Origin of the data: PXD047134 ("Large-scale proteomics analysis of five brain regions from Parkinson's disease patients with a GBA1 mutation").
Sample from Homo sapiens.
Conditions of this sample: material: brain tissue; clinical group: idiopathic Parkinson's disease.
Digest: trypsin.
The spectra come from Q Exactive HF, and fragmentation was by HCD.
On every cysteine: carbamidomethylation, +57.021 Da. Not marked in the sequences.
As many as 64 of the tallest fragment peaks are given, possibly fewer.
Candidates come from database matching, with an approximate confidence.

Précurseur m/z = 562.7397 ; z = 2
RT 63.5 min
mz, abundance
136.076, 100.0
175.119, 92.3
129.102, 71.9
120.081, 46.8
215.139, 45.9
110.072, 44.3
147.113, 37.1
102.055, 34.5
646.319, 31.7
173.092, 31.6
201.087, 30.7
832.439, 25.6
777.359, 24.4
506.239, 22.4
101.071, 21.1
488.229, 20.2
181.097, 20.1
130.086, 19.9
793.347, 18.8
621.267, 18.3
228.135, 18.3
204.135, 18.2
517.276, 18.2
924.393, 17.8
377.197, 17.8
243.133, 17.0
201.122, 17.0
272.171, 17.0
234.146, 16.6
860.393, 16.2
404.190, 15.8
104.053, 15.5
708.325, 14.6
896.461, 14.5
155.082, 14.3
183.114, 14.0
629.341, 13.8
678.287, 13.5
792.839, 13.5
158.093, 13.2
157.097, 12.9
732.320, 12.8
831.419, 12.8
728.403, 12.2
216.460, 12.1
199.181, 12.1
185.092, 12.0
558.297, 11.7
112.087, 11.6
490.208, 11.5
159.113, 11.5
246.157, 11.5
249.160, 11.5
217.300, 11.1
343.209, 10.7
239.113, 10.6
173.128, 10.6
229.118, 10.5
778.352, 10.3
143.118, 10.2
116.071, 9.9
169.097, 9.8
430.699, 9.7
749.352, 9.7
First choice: AEM(+15.99)MELNDR
Estimated probability: 0.55
Other contenders: AEMM(+15.99)ELNDR (prob. 0.45)
Positional isomers that this scan does not fully resolve.
Assigned peaks, assuming the first:
175.119	y1+
404.190	y3+
517.276	y4+
646.319	y5+
777.359	y6+
924.393	y7+
201.087	b2+
158.093	y1-NH3+
860.393	y7-CH4SO+
173.092	a2+
102.055	Imm-E
104.053	Imm-M
112.087	Imm-R-NH3